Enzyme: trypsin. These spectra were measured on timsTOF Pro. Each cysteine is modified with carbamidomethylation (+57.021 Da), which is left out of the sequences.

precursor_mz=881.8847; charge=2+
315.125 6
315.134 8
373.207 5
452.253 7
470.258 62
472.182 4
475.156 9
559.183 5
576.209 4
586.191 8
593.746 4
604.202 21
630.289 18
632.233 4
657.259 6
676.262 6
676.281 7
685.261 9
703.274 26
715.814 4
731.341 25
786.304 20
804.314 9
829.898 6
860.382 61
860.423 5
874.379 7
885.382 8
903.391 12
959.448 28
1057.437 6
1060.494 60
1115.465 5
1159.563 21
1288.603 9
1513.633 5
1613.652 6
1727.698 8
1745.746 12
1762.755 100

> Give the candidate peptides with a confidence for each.
AGADCEVTVETCPPEK
Chance of being right: 99%
Lower-ranked matches: nothing close

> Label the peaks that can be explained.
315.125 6 none
315.134 8 b4
373.207 5 y3
452.253 7 y4-H2O
470.258 62 y4
472.182 4 none
475.156 9 b5
559.183 5 none
576.209 4 a6
586.191 8 b6-H2O
593.746 4 none
604.202 21 b6
630.289 18 y5
632.233 4 none
657.259 6 none
676.262 6 none
676.281 7 none
685.261 9 b7-H2O
703.274 26 b7
715.814 4 y12-H2O²⁺
731.341 25 y6
786.304 20 b8-H2O
804.314 9 b8
829.898 6 none
860.382 61 y7
860.423 5 none
874.379 7 none
885.382 8 b9-H2O
903.391 12 b9
959.448 28 y8
1057.437 6 none
1060.494 60 y9
1115.465 5 b11-H2O
1159.563 21 y10
1288.603 9 y11
1513.633 5 none
1613.652 6 none
1727.698 8 none
1745.746 12 none
1762.755 100 p

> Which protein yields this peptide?
CD59 glycoprotein (ly97.3, A0A1S3QTX5, Salmo salar), residues 30 to 45; the same sequence is also encoded elsewhere (other genes: 1).